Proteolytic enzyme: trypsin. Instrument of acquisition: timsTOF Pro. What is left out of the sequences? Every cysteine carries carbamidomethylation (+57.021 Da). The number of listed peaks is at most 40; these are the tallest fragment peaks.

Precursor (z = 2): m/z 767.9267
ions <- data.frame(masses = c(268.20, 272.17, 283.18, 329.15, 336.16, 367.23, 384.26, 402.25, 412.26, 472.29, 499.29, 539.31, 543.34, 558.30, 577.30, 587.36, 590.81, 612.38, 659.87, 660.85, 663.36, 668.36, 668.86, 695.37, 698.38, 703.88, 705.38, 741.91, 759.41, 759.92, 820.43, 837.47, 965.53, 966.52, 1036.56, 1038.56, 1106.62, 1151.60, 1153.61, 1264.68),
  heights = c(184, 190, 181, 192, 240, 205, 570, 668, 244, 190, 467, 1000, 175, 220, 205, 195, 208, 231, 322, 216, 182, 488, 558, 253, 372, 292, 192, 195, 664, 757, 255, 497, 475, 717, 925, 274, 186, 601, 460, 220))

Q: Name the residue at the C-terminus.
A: Arginine [R].

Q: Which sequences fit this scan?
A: KAALDAQNALHNLR [99%]

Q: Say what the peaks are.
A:
* 367.23 = b4-NH3
* 384.26 = b4
* 402.25 = y3
* 499.29 = b5
* 539.31 = y4
* 558.30 = b11-H2O 2+
* 668.36 = y12 2+
* 668.86 = y12 2+ isotope
* 695.37 = y13-NH3 2+
* 698.38 = b7
* 703.88 = y13 2+
* 759.41 = precursor-NH3 2+
* 759.92 = precursor-NH3 2+ isotope
* 820.43 = y7-NH3
* 837.47 = y7
* 965.53 = y8
* 1036.56 = y9
* 1151.60 = y10
* 1264.68 = y11

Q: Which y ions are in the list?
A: y3, y4, y7, y8, y9, y10, y11, y12 and y13.

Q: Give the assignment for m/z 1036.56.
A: m/z 1036.56: y9, the last 9 residues (AQNALHNLR), charge 1+.

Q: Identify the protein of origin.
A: RRM domain-containing protein (EDS130_LOCUS7108, A0A813VQI2, Adineta ricciae), residues 86 to 99 (other genes whose proteins hold it: 8).